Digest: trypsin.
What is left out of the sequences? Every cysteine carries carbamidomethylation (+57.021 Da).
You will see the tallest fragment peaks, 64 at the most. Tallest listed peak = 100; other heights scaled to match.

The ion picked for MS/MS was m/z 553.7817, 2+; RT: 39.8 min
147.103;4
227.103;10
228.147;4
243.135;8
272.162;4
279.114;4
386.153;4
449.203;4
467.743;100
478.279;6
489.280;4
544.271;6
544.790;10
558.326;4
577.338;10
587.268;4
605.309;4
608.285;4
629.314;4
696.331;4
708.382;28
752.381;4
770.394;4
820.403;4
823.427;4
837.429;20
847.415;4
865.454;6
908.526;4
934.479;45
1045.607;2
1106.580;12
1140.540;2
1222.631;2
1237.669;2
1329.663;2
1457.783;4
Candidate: ATPEMVSMLK - 0.99
Modifications: none; Chemical formula: C47H83N11O15S2; Theoretical neutral mass: 1105.5512 Da; Precursor error: -2.1 ppm; Share of listed intensity explained: 68%; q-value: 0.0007; Observed mass: 1105.549 Da
Annotation: 227.103 = PE internal | 467.743 = y8(2+) | 478.279 = y4 | 544.790 = precursor-H2O(2+) | 577.338 = y5 | 629.314 = b6 | 708.382 = y6 | 820.403 = y7-NH3 | 837.429 = y7 | 934.479 = y8